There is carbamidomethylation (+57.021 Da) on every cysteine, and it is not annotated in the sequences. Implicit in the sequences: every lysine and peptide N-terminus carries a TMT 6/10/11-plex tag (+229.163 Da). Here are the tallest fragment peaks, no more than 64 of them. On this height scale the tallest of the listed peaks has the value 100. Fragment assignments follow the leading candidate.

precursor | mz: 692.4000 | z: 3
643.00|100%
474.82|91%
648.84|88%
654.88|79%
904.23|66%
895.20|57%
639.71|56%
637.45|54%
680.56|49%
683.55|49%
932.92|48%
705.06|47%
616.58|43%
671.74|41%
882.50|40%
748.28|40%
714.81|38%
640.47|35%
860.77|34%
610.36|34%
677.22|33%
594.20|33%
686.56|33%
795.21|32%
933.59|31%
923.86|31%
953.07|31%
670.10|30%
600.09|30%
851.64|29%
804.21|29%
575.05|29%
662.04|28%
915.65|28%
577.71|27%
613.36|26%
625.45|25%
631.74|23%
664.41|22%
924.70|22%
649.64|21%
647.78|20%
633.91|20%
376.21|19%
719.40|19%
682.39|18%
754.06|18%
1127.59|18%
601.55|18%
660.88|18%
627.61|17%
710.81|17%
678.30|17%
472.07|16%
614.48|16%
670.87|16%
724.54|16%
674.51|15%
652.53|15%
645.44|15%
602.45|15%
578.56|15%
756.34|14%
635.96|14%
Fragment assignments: 474.82 = b4++ | 575.05 = b6++ | 648.84 = b13+++ | 671.74 = y12++ | 686.56 = precursor-H2O+++ | 705.06 = b8++ | 804.21 = b10++ | 851.64 = b11-H2O++ | 860.77 = b11++ | 904.23 = b12++ | 1127.59 = y10
ID: FKVDLSPYPTISHI (90%)
Chemical formula: C93[13C]8H157N19[15N]2O25
Calculated mass: 2074.1869 Da
Precursor error: -4.2 ppm
Matched intensity: 24%
Backbone bonds with an ion: 8 of 13
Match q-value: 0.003
Protein: Maleylacetoacetate isomerase (Gstz1, P57113)
Location: 176-189
Organism: Rattus norvegicus
Measured neutral mass: 2074.178 Da
Cleavage: one end was not made by the enzyme

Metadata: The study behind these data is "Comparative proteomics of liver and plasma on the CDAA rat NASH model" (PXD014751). Taxon: Rattus norvegicus. Protease: trypsin. The instrument was Orbitrap Fusion Lumos, and the fragmentation method was CID. The fragment scans are low resolution (about ±0.5 m/z).